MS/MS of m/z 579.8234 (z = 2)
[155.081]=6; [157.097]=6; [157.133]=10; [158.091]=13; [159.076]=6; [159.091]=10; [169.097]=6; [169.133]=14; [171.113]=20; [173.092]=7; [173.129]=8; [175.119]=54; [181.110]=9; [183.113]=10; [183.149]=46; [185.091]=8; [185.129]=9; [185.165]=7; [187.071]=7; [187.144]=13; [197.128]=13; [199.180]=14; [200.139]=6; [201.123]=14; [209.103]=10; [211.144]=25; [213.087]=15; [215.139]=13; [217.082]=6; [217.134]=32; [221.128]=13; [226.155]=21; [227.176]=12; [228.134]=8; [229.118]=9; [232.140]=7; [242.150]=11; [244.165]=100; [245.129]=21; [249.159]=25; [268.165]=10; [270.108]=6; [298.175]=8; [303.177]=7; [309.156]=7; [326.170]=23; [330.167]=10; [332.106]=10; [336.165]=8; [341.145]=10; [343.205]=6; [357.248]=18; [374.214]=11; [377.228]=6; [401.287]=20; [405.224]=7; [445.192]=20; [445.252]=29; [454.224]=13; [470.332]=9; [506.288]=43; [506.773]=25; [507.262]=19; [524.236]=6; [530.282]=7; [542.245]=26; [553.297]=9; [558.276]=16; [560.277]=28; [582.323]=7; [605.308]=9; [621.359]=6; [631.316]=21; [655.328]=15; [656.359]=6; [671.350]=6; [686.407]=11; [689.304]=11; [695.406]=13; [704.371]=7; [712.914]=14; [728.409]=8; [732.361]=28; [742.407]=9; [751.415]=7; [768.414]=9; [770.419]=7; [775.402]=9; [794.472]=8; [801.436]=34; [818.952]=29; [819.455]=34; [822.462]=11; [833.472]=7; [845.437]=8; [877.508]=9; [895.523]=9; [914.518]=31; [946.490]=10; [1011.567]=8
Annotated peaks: 217.134 is a(2), 226.155 is y(2)-18, 244.165 is y(2), 245.129 is b(2), 326.170 is PLD internal, 330.167 is LDT internal, 332.106 is DTD internal, 357.248 is y(3), 445.192 is LDTD internal, 470.332 is y(4), 506.288 is y(9)^2, 542.245 is PLDTD internal, 655.328 is PLDTDI internal, 686.407 is y(6), 801.436 is y(7), 914.518 is y(8), 1011.567 is y(9)
Peptide: FPLDTDILPK
Confidence in the match: 99%
Precursor error: -0.8 ppm; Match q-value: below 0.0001; From protein: Methyltransferase, FkbM family (SPO2650, Q5LQ46); Taxon: Ruegeria pomeroyi; Order not fixed by the main ion series: T5-D6, P9-K10

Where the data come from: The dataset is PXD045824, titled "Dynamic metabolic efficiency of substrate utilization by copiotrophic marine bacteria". Species listed for the study: Alteromonas macleodii and Ruegeria pomeroyi DSS-3. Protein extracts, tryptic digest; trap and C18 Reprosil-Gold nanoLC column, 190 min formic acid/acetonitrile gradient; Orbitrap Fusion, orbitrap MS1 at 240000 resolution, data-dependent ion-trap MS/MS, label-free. The sample: strain: DSS-3; material: cells; medium: glucose + acetate. Protease used: trypsin. Data were collected on Orbitrap Fusion.